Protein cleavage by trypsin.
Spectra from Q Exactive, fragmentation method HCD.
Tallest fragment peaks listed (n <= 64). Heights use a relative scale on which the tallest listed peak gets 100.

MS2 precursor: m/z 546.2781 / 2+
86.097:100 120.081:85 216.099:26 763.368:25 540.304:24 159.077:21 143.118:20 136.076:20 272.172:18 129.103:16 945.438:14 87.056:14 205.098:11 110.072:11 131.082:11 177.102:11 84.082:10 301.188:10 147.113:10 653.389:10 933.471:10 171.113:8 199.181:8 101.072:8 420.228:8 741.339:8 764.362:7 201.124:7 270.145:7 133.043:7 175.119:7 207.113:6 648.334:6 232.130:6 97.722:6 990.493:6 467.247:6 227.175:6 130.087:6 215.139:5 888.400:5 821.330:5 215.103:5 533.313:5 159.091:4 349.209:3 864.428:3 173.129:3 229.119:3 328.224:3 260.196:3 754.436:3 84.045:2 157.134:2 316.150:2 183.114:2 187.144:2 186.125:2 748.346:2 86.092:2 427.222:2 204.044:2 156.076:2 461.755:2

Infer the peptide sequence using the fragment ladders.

With a charge of 2+, the precursor at m/z 546.2781 amounts to 1090.542 Da as a neutral molecule.

y ladder from the C-terminus, baseline water + proton = 19.018:
y1 147.113: +128.095 = K
y2 260.196: +113.083 = L/I
y3 420.228: +160.032 = C(+57.02)
y4 533.313: +113.085 = L/I
y5 648.334: +115.021 = D
y6 763.368: +115.034 = D
y8 933.471: +170.103 = possibly A + V, or G + L/I
y9 990.493: +57.022 = G
Subtracting the last y ion from MH+: 101.06 = T

In the b series, reading runs from the N-terminus and begins at a proton (1.007):
b2 159.077: +158.070 = possibly A + S, or G + T
b3 216.099: +57.022 = G
b? 945.438: +729.339 = a gap of unknown composition
How far from the last b ion to MH+ minus water? 128.10 = K

The complement of y 763.368 lies 113.09 from b 216.099: L/I

Matched to TGGIDDLC[+57.0215]LK, 1090.533 Da calc. The steps do not tell L from I, so the letters chosen there are not shown by the ladders.

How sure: 99%
Fragment annotation: 86.097 = immonium L/I; 216.099 = b3; 763.368 = y6; 159.077 = b2; 129.103 = y1-H2O; 945.438 = b9; 131.082 = a2; 84.082 = immonium K-NH3; 147.113 = y1; 933.471 = y8; 420.228 = y3; 133.043 = immonium C(cam); 648.334 = y5; 990.493 = y9; 130.087 = y1-NH3; 533.313 = y4; 260.196 = y2